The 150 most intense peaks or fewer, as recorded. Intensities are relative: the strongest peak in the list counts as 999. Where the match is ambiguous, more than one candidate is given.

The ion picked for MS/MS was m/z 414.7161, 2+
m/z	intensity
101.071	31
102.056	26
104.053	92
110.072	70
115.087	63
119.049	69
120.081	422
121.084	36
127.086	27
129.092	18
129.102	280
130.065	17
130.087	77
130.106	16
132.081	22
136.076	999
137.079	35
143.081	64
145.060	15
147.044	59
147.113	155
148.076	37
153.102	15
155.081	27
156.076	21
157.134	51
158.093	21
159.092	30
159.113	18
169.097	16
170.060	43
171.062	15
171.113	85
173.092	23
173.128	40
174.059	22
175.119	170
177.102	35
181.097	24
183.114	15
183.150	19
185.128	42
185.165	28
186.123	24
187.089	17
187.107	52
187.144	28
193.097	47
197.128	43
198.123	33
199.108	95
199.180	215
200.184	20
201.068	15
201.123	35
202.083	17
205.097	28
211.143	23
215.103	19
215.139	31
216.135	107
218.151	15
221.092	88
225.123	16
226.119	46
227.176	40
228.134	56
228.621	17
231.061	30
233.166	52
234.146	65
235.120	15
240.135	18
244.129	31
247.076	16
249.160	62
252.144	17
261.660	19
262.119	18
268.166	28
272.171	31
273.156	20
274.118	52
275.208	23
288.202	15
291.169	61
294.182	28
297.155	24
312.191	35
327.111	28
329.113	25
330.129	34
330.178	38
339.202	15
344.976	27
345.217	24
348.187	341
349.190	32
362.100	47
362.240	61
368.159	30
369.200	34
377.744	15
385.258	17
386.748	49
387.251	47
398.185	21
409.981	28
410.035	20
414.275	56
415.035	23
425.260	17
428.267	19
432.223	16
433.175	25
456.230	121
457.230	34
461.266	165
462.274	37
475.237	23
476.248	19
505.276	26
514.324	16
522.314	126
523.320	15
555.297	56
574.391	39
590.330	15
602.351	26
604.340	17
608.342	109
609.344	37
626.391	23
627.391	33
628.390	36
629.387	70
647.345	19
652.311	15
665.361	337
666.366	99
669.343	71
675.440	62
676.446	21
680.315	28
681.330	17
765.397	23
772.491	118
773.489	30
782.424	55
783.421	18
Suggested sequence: YGFIGGSK, probability 0.99
Precursor mass error: -0.1 ppm | Cleavages seen: 7 of 7 | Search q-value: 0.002 | Observed mass: 827.418 Da | Termini: one end was not made by the enzyme | Residues whose order the peaks leave open: none
Assignments: [(136.076, "imm. Y"), (120.081, "imm. F"), (348.187, "y4"), (665.361, "y7"), (129.102, "y1-H2O"), (461.266, "y5"), (147.113, "y1"), (608.342, "y6"), (216.135, "y2-H2O"), (666.366, "y7 M+1"), (221.092, "b2"), (171.113, "IG internal"), (130.087, "y1-NH3"), (234.146, "y2"), (291.169, "y3"), (228.134, "IGG internal"), (193.097, "a2"), (330.178, "y4-H2O"), (609.344, "y6 M+1"), (121.084, "imm. F M+1"), (137.079, "imm. Y M+1"), (177.102, "GF-CO internal"), (349.190, "y4 M+1"), (368.159, "b3"), (205.097, "GF internal"), (273.156, "y3-H2O"), (647.345, "y7-H2O"), (202.083, "GGS internal"), (130.106, "y1-H2O M+1"), (590.330, "y6-H2O"), (145.060, "GS internal")]

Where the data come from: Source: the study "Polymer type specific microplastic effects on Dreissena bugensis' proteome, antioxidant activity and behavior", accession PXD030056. Species: Dreissena rostriformis bugensis. The digesting enzyme was trypsin. Measurements were performed with Q Exactive HF-X as the instrument.